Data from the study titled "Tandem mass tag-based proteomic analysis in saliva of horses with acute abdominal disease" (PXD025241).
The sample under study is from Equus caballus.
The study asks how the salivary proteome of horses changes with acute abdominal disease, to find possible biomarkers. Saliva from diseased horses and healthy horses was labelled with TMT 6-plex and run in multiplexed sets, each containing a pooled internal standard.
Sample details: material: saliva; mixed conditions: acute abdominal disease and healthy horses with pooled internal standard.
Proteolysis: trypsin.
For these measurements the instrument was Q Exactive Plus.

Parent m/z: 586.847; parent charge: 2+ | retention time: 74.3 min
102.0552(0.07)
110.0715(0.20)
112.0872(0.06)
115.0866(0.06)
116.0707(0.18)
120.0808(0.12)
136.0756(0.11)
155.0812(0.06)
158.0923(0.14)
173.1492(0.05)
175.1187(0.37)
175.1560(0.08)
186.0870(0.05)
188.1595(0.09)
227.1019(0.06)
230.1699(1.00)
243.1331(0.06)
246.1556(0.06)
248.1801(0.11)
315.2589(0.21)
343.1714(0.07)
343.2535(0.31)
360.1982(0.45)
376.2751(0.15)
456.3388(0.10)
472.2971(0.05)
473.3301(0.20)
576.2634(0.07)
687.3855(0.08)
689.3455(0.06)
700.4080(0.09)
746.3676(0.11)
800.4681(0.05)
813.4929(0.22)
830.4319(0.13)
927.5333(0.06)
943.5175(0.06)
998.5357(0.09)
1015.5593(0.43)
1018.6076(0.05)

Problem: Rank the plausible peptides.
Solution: [+229.1629]-ILEIDNAR [99%]

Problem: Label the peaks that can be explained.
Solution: cleaved tag = 230.1699, y3 = 360.1982, y1 = 175.1187, b1 = 343.2535, b5 = 813.4929, a1 = 315.2589, y1-NH3 = 158.0923, y7 = 830.4319, b2 = 456.3388, Imm-E = 102.0552, y3-NH3 = 343.1714, y2 = 246.1556, b6 = 927.5333, Imm-R-NH3 = 112.0872

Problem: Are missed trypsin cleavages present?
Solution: No, none.

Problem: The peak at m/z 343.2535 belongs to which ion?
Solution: The peak at m/z 343.2535 is assigned to b1, which represents the first residue (I), charge 1+.

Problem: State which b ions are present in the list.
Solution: b1, b2, b5 and b6.